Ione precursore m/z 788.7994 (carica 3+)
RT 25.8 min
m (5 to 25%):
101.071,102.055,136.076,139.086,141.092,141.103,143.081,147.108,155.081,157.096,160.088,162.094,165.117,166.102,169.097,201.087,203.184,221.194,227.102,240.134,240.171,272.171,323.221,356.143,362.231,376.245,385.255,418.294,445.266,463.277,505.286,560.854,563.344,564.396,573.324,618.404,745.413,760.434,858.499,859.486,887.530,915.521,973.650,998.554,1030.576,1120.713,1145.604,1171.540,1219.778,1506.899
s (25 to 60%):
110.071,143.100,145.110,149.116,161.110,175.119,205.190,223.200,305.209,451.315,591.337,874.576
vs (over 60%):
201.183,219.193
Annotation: 175.119 is y1 +R, 272.171 is y2 +P, 385.255 is y3 +I, 874.576 is y5 +GK[iTRAQ8plex], 973.650 is y6 +V, 1120.713 is y7 +F, 560.854 is y7^2, 1219.778 is y8 +V, 1506.899 is y11 +GTE, 887.530 is y14^2 +PGI, 362.231 is b1 +[iTRAQ8plex]-G, 463.277 is b2 +T, 591.337 is b3 +Q, 745.413 is b5 +PG, 858.499 is b6 +I, 915.521 is b7 +G, 1145.604 is b9 +TE, 445.266 is b2-H2O, 573.324 is b3-H2O, 998.554 is b8-H2O, 563.344 is a3, 101.071 is imm(Q), 102.055 is imm(E), 305.209 is tag ion
Possible sequences:
1. [iTRAQ8plex]-GTQPGIGTEVFVGK[iTRAQ8plex]IPR | 99%
Mods: an iTRAQ 8-plex tag on the N-terminus and an iTRAQ 8-plex tag on K14
Precursor mass error: -1.0 ppm
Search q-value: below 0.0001
Observed mass: 2363.376 Da
Stretches of unproven order: P4-G5, T8-E9, G13-K14

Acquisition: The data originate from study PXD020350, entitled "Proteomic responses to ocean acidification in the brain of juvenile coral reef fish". The sample was obtained from Acanthochromis polyacanthus. Cleaved with trypsin. What were the spectra measured on? Q Exactive HF.